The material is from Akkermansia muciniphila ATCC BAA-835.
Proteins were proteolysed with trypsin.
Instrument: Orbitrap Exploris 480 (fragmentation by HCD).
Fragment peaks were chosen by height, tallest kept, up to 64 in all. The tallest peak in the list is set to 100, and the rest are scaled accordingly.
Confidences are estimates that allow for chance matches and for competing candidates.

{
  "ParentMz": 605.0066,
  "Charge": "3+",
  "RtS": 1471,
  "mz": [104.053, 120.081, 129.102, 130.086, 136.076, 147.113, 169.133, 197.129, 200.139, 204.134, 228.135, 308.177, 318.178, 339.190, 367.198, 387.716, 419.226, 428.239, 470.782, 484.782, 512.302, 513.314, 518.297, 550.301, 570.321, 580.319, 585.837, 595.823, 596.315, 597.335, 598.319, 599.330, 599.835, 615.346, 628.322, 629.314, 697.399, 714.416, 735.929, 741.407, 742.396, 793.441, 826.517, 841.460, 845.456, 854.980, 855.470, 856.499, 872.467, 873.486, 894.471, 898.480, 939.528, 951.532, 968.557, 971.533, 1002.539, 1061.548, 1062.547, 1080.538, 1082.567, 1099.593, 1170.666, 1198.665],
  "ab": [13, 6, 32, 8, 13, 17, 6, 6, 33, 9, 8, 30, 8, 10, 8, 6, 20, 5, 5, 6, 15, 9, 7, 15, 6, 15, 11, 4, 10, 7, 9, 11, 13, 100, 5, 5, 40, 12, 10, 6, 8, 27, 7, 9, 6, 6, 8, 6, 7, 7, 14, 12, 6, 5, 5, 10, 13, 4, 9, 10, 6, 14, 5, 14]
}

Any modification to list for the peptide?
None to report.

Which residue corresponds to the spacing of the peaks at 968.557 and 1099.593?
It works out to 131.036, which fits methionine (M) (residue mass 131.040).

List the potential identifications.
NLDKRVELMVPVTNGK
Estimated confidence: very high

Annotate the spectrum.
615.346 y6+
200.139 a2+
129.102 y1-H2O+
308.177 y6++
793.441 y14++
419.226 y4+
147.113 y1+
550.301 b9++
1198.665 b10+
1099.593 b9+
104.053 M immonium
599.835 b10++
714.416 y7+
599.330 parent-NH3+++
735.929 y13++
598.319 y6-NH3+
204.134 y2+
855.470 b7+
228.135 b2+
318.178 y3+
130.086 y1-NH3+
518.297 y5+
597.335 y6-H2O+
169.133 int VP-CO
197.129 int VP
484.782 b8++
1082.567 b9-NH3+
845.456 y8+
428.239 b7++
968.557 b8+
1170.666 a10+
951.532 b8-NH3+
Likely also present: APRPSAPPVELPSPAVAR (3+), giving y5+ 513.314, b6+ 580.319, y7+ 697.399, y9+ 939.528, b10+ 1002.539